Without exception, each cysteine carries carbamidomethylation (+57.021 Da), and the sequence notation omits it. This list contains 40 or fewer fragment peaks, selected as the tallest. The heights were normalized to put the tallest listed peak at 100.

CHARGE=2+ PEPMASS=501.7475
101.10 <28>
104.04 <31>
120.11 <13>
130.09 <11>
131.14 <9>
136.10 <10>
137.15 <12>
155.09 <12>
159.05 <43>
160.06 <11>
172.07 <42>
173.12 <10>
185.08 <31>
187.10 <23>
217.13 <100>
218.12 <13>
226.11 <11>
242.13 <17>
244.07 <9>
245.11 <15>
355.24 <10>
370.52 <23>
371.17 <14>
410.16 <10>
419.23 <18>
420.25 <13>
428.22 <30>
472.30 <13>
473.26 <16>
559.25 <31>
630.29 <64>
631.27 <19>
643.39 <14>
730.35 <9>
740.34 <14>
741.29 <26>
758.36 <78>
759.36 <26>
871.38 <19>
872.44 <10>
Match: MLQAMGWR(+10.01) - confident
PTMs: a heavy SILAC label on R8; Chemical formula: C37[13C]6H69N9[15N]4O10S2; Theoretical neutral mass: 1001.4814 Da; Error: -1.0 ppm; Share of listed intensity explained: 60%; Backbone bonds with an ion: 7 of 7; Source protein: RNA-binding protein 5 (RBM5, P52756); Residues the ladder does not order: none
Assignments: [(185.08, "y1"), (371.17, "y2"), (428.22, "y3"), (559.25, "y4"), (630.29, "y5"), (758.36, "y6"), (871.38, "y7"), (245.11, "b2"), (410.16, "y3-18"), (740.34, "y6-18"), (741.29, "y6-17"), (355.24, "b3-18"), (217.13, "a2"), (159.05, "W immonium"), (631.27, "y5 isotope"), (759.36, "y6 isotope"), (872.44, "y7 isotope")]

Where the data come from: The biological material was derived from Homo sapiens. These spectra were measured on Orbitrap Fusion. Fragment tolerance: 0.5 m/z.